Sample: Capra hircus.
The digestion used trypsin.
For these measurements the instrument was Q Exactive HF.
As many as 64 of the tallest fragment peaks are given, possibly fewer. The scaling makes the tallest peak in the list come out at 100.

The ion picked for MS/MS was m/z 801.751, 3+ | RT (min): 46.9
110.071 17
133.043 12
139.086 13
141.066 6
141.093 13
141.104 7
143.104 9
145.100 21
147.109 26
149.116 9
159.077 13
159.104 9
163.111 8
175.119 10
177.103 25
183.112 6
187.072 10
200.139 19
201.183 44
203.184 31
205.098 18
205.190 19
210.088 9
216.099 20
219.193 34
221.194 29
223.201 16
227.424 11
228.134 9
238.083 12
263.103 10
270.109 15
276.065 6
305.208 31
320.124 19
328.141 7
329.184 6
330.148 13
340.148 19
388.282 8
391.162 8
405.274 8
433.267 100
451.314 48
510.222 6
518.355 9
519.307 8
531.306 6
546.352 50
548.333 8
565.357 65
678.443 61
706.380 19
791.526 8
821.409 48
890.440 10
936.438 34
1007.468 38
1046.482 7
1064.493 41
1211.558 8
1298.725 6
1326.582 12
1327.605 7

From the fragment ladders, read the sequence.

For precursor m/z 801.751 and charge 3+: neutral mass 2402.231 Da.

In the y series, reading runs from the C-terminus and begins at water plus a proton (19.018):
y1 451.314: +432.296 = K(+304.21)
y2 565.357: +114.043 = N
y3 678.443: +113.086 = L/I
y4 791.526: +113.083 = L/I
The whole peptide (MH+) lies 1611.71 above the last y ion, matching an open gap

Reading from the N-terminal end, the b series starts at a proton (1.007):
b1 433.267: +432.260 = Q with the terminal +304.21
b2 546.352: +113.085 = L/I
b3 706.380: +160.028 = C(+57.02)
b4 821.409: +115.029 = D
b5 936.438: +115.029 = possibly D
b6 1007.468: +71.030 = A
b7 1064.493: +57.025 = G
b8 1211.558: +147.065 = F
b9 1326.582: +115.024 = D

From b 1326.582, y 791.526 and the neutral mass: 286.14 = an open gap

Partial sequence: (+304.21)-QLC(+57.02)D{115.029}AGFD{286.14}LLNK(+304.21). Each L may be isoleucine.

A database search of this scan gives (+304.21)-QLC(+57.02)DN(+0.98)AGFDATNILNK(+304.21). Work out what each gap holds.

115.029 = N(+0.98) (calculated 115.027)
286.14 = ATN (calculated 286.128)
Peptide mass: 2402.236 Da (calculated).

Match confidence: 0.99
Fragment matches: 451.314: y1, 565.357: y2, 678.443: y3, 791.526: y4, 433.267: b1, 546.352: b2, 706.380: b3, 821.409: b4, 936.438: b5, 1007.468: b6, 1064.493: b7, 1211.558: b8, 1326.582: b9, 548.333: y2-NH3, 1046.482: b7-H2O, 405.274: a1, 518.355: a2, 159.077: int. N(+0.98)A-CO, 177.103: int. GF-CO, 187.072: int. N(+0.98)A, 200.139: int. NI-CO, 205.098: int. GF, 228.134: int. NI, 263.103: int. FD, 276.065: int. C(+57.02)D, 320.124: int. GFD, 391.162: int. N(+0.98)AGF, 133.043: immonium C(cam), 305.208: tag ion